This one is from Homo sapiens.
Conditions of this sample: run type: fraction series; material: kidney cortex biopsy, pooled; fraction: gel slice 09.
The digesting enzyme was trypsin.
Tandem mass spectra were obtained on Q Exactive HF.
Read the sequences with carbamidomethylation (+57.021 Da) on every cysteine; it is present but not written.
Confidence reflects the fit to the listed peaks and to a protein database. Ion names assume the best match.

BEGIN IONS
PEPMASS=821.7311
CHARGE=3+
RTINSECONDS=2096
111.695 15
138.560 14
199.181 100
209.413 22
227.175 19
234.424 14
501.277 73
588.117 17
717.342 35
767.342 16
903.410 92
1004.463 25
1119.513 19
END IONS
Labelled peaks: a2 at 199.181, b2 at 227.175, y4 at 501.277, y8 at 903.410, y9 at 1004.463
Best hit: IISANGCKVDNSSLTGESEPQTR
Match probability: 0.60
Neutral mass: 2462.171 Da